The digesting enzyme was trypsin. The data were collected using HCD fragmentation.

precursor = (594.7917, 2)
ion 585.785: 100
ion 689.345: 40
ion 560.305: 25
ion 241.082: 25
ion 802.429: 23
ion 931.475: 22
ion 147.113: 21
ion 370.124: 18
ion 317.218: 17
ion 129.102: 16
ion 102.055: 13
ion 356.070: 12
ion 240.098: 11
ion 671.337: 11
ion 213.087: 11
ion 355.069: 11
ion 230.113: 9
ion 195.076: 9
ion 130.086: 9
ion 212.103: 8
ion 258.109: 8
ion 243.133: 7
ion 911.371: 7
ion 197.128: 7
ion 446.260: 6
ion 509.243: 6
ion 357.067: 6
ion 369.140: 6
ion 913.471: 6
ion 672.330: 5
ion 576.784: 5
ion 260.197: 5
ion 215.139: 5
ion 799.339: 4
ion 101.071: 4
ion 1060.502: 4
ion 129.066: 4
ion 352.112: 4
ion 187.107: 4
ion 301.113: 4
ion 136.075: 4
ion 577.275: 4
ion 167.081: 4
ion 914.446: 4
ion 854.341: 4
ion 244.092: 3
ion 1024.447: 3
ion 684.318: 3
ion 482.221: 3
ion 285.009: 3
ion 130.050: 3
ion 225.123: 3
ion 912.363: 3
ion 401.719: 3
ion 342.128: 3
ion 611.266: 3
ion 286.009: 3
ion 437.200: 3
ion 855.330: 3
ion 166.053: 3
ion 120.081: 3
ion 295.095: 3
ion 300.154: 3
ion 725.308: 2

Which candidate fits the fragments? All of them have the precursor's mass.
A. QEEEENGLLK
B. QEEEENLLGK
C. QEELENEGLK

(C)

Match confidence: secure
What each peak is: [(101.071, "a1"), (102.055, "immonium E"), (129.102, "y1-H2O"), (130.086, "y1-NH3"), (147.113, "y1"), (215.139, "int. EL-CO"), (225.123, "int. EL-H2O"), (230.113, "a2"), (240.098, "b2-H2O"), (241.082, "b2-NH3"), (243.133, "int. EL"), (244.092, "int. EN"), (258.109, "b2"), (260.197, "y2"), (300.154, "int. EGL"), (301.113, "int. NEG"), (317.218, "y3"), (369.140, "b3-H2O"), (370.124, "b3-NH3"), (401.719, "y7++"), (446.260, "y4"), (482.221, "b4-H2O"), (560.305, "y5"), (585.785, "parent-H2O++"), (611.266, "b5-H2O"), (671.337, "y6-H2O"), (672.330, "y6-NH3"), (689.345, "y6"), (725.308, "b6-H2O"), (802.429, "y7"), (854.341, "b7-H2O"), (855.330, "b7-NH3"), (911.371, "b8-H2O"), (912.363, "b8-NH3"), (913.471, "y8-H2O"), (914.446, "y8-NH3"), (931.475, "y8"), (1024.447, "b9-H2O"), (1060.502, "y9")]